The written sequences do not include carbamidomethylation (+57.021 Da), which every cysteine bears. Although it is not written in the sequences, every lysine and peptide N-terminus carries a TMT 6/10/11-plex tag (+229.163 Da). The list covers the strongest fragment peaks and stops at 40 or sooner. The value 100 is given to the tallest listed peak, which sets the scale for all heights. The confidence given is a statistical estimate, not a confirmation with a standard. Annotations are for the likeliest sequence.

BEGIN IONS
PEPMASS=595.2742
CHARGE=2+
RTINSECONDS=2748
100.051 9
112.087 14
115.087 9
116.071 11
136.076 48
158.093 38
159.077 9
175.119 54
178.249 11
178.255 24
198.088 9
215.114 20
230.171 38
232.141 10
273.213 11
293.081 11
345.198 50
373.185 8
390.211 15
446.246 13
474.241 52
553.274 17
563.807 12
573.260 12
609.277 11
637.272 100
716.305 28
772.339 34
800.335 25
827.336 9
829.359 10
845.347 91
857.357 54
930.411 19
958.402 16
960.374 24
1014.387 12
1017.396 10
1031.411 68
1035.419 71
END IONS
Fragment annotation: 175.12 [y1], 232.14 [y2], 390.21 [y4], 553.27 [y5], 716.31 [y6], 845.35 [y7], 345.20 [b1], 474.24 [b2], 637.27 [b3], 800.34 [b4], 857.36 [b5], 958.40 [b6], 158.09 [y1-17], 215.11 [y2-17], 373.19 [y4-17], 827.34 [y7-18], 446.25 [a2], 609.28 [a3], 772.34 [a4], 829.36 [a5], 930.41 [a6], 159.08 [internal GT], 293.08 [internal EM(diox)], 112.09 [Imm-R-17], 136.08 [Imm-Y], 230.17 [intact tag]
Proposed sequence: DEM(diox)YGTGR
Match confidence: fairly high, 90%
Modifications: dioxidation on M3
Source protein: Cupin 2 conserved barrel domain protein (Dhaf_0973, B8FYE6)
Protein's organism: Desulfitobacterium hafniense
Measured neutral mass: 1188.534 Da
Residues whose order the peaks leave open: none

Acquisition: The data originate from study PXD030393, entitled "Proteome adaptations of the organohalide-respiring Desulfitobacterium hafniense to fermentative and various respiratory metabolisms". The analysed material came from Desulfitobacterium hafniense DCB-2. The sample: strain: DCB-2; material: cells; extract: OFF-Gel peptide fraction; fraction: 01. The protease used was trypsin. Which instrument and fragmentation? Orbitrap Fusion Lumos and HCD.